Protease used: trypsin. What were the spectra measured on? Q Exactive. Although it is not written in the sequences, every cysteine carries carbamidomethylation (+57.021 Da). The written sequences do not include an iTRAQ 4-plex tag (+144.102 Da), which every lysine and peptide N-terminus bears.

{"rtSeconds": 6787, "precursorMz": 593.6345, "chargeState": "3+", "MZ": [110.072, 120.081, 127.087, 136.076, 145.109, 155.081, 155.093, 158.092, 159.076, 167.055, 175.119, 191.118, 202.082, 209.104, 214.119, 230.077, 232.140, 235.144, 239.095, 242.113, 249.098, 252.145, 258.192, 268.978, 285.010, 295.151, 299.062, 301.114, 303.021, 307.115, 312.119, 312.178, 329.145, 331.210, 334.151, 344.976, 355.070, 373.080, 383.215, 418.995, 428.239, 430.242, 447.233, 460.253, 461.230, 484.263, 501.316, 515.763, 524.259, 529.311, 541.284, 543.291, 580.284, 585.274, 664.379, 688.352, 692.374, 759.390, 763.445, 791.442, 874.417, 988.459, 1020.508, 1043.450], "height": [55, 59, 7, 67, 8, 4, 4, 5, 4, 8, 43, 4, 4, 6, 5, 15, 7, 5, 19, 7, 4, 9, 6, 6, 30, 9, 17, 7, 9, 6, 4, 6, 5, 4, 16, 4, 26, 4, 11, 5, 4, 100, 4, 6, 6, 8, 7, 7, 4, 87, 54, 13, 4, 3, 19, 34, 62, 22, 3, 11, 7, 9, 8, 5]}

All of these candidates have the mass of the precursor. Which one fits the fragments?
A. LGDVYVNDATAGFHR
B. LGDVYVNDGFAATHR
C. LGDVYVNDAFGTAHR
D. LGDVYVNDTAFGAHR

The answer is LGDVYVNDAFGTAHR, option C. Matched ions (b and y): 12 for A, 12 for B, 15 for C and 12 for D.

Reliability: 99%
Assigned peaks: 430.242 (b3) | 529.311 (b4) | 136.076 (imm. Y) | 692.374 (b5) | 120.081 (imm. F) | 110.072 (imm. H) | 541.284 (y5) | 175.119 (y1) | 688.352 (y6) | 759.390 (y7) | 664.379 (a5) | 230.077 (int ND) | 383.215 (y3) | 791.442 (b6) | 295.151 (y2-NH3) | 988.459 (y9) | 484.263 (y4) | 1020.508 (b8) | 145.109 (intact tag) | 301.114 (int NDA) | 501.316 (a4) | 874.417 (y8) | 258.192 (b1) | 312.178 (y2) | 209.104 (int AH) | 214.119 (int VN) | 158.092 (y1-NH3) | 329.145 (int VND) | 159.076 (int GT) | 202.082 (int ND-CO) | 524.259 (y5-NH3) | 763.445 (a6)